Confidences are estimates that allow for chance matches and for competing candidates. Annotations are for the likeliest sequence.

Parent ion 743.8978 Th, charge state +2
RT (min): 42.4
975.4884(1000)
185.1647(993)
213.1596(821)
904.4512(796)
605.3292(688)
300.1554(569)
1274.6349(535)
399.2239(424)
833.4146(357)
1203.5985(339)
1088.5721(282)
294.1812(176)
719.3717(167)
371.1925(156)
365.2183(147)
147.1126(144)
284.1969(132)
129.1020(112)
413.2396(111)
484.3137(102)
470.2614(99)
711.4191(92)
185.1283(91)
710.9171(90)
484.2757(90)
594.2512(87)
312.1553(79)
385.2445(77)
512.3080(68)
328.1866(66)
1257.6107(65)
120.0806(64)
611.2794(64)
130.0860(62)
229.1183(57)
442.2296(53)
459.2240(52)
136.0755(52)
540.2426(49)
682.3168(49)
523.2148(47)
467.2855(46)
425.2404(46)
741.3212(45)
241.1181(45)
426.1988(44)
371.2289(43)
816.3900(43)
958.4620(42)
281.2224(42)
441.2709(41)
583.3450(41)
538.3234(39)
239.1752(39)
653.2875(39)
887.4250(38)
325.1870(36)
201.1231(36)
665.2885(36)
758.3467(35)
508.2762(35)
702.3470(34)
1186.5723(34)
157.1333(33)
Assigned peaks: 975.4884 -> y9+; 185.1647 -> a2+; 213.1596 -> b2+; 904.4512 -> y8+; 605.3292 -> y5+; 300.1554 -> int(LAD); 1274.6349 -> y12+; 399.2239 -> b4+; 833.4146 -> y7+; 1203.5985 -> y11+; 1088.5721 -> y10+; 294.1812 -> y2+; 719.3717 -> y6+; 371.1925 -> int(ADLA); 365.2183 -> y3+; 147.1126 -> y1+; 284.1969 -> b3+; 129.1020 -> y1-H2O+; 413.2396 -> int(LADL); 484.3137 -> a5+; 185.1283 -> int(LA); 312.1553 -> int(PE(me)A); 512.3080 -> b5+; 1257.6107 -> y12-NH3+; 120.0806 -> Imm-F; 130.0860 -> y1-NH3+; 229.1183 -> int(DL); 459.2240 -> int(PE(me)AF); 241.1181 -> int(PE(me)); 426.1988 -> int(NPE(me)A); 371.2289 -> a4+; 816.3900 -> y7-NH3+; 958.4620 -> y9-NH3+; 583.3450 -> b6+; 887.4250 -> y8-NH3+; 201.1231 -> int(DL-CO); 508.2762 -> y4+; 702.3470 -> y6-NH3+; 1186.5723 -> y11-NH3+; 157.1333 -> int(LA-CO)
Best hit: VLADLAANNPE(me)AFK (prob. 90%)
Modifications: methylation on E11
Monoisotopic mass: 1485.7827 Da
Mass error: -1.1 ppm
Share of listed intensity explained: 87%
Backbone bonds with an ion: 12 of 13
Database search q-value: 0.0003
Protein: Large ribosomal subunit protein bL20 (prlT, A0A0H5B4H1)
Residues: 94-107
Measured neutral mass: 1485.781 Da

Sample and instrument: Sample from Prevotella intermedia ATCC 25611 = DSM 20706. The sample: strain: ATCC 25611. The digest was prepared with trypsin. Data were collected on Orbitrap Fusion Lumos.